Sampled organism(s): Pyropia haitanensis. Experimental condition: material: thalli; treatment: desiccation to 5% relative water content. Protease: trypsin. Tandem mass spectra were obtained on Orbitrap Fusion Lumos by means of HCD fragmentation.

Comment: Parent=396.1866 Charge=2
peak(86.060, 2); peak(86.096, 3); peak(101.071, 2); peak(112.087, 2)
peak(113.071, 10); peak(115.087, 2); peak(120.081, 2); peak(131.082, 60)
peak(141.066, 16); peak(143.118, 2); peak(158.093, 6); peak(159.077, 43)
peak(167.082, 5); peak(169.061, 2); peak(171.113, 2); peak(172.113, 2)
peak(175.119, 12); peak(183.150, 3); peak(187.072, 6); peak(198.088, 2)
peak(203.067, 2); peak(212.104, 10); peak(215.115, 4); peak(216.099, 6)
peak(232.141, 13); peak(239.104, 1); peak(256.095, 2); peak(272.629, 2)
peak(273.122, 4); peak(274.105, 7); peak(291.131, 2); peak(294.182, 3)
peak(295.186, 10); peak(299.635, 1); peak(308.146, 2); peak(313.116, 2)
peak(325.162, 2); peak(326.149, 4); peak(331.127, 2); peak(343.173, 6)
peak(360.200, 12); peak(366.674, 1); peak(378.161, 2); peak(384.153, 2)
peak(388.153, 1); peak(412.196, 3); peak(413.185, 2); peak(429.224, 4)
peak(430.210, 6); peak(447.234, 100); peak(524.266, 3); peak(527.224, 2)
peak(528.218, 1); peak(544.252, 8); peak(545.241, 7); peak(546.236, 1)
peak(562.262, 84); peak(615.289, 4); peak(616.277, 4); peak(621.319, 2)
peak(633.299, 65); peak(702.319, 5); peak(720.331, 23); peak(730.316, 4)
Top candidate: ASADSQGR (prob. 99%)
Mods: none; Elemental formula: C29H50N12O14; Explained intensity: 86%; Backbone bonds with an ion: 7 of 7; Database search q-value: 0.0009; Precursor neutral mass: 790.359 Da; Cleavage: one end was not made by the enzyme
Annotation: 101.071 imm Q, 112.087 imm R-NH3, 131.082 a2, 141.066 b2-H2O, 158.093 y1-NH3, 159.077 b2, 175.119 y1, 187.072 AD internal, 198.088 SQ-H2O internal, 203.067 DS internal, 212.104 b3-H2O, 215.115 y2-NH3, 216.099 SQ internal, 232.141 y2, 256.095 SAD-H2O internal, 272.629 y5-H2O²⁺, 273.122 y5-NH3²⁺, 274.105 SAD internal, 308.146 y6-H2O²⁺, 313.116 DSQ-H2O internal, 331.127 DSQ internal, 343.173 y3-NH3, 360.200 y3, 429.224 y4-H2O, 430.210 y4-NH3, 447.234 y4, 544.252 y5-H2O, 562.262 y5, 615.289 y6-H2O, 616.277 y6-NH3, 633.299 y6, 702.319 y7-H2O, 720.331 y7